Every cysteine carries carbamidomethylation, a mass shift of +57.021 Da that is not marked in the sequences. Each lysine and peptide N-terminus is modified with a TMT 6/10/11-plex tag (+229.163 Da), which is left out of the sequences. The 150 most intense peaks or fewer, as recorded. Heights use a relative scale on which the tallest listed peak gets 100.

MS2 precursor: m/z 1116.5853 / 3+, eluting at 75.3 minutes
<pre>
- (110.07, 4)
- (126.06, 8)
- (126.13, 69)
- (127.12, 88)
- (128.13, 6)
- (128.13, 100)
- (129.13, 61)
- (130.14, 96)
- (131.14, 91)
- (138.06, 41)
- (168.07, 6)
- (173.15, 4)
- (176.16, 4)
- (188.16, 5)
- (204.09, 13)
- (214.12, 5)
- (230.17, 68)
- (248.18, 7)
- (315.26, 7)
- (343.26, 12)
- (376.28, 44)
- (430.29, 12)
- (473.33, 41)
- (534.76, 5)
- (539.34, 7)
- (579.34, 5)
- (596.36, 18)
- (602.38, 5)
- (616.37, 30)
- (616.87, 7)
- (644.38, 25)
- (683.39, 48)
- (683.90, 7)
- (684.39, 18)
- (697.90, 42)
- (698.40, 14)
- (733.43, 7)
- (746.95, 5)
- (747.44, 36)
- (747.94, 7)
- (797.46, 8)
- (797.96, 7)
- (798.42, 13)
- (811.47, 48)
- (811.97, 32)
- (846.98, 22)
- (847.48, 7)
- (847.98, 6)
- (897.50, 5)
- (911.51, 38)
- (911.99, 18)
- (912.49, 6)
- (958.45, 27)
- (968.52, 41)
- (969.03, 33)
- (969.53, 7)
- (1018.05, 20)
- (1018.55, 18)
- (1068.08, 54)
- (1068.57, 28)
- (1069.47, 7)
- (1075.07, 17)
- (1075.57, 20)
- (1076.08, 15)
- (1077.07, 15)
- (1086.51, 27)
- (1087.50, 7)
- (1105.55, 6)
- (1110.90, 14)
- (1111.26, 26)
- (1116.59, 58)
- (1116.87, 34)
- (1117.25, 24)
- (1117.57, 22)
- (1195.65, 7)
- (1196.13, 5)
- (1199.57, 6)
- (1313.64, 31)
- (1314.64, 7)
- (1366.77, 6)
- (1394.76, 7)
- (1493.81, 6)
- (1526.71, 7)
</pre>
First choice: LSVDKTEYVQAENVNIQCDSGYK, probability 99%
Mods: only the fixed ones
Formula: C137[13C]12H238N33[15N]3O48S
Precursor mass error: +0.5 ppm
Intensity explained: 74%
Cleavages seen: 19 of 22
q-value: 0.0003
Source protein: Sushi domain-containing protein (A0ABI7W889)
Protein positions: 99-121
Neutral mass: 3346.734 Da
Fragment assignments:
ion	m/z
y1+	376.28
y2+	539.34
y3+	596.36
y4+	683.39
y5+	798.42
y6+	958.45
y7+	1086.51
y8+	1199.57
y9+	1313.64
b1+	343.26
b2+	430.29
b4+	644.38
b7++	616.37
b8++	697.90
b9++	747.44
b10++	811.47
b11++	846.98
b12++	911.51
b13++	968.52
b14++	1018.05
b15++	1075.07
b17++	1195.65
y3-NH3+	579.34
y7-NH3+	1069.47
y7-H2O++	534.76
a1+	315.26
prec-NH3+++	1110.90
prec+++	1116.59
internal NV	214.12
tag ion	230.17
tag reporter	126.13
tag reporter	127.12
tag reporter	128.13
tag reporter	128.13
tag reporter	129.13
tag reporter	130.14
tag reporter	131.14
b7++ isotope	616.87
y4+ isotope	684.39
b8++ isotope	698.40
b9++ isotope	747.94
b10++ isotope	811.97
b11++ isotope	847.48
b11++ 2nd isotope	847.98
b14++ isotope	1018.55
b15++ isotope	1075.57
b15++ 2nd isotope	1076.08
y9+ isotope	1314.64

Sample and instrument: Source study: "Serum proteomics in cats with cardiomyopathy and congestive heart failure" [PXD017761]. In terms of species, the sample is from Felis catus. Sample conditions: material: serum. Protease used: trypsin. Analysis was carried out on Q Exactive.